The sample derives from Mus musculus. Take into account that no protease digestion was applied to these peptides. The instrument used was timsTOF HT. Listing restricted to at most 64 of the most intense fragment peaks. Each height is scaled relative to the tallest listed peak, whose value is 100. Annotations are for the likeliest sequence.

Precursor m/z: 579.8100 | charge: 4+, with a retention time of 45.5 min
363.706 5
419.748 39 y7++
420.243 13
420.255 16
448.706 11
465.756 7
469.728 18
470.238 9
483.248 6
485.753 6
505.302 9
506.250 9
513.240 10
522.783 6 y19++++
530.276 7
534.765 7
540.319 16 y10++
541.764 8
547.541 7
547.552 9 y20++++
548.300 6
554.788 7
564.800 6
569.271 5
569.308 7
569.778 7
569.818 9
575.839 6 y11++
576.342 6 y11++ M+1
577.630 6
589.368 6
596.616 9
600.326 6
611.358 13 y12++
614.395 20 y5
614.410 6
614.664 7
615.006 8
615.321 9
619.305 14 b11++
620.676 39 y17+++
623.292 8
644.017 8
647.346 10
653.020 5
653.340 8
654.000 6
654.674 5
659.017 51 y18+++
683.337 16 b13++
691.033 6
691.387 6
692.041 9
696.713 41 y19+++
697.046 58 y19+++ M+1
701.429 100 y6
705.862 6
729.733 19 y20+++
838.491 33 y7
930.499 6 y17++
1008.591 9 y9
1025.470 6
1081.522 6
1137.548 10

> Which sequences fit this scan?
1. [Acetyl]-SVIDHVRDMAAAGLHSNVRLL (99%)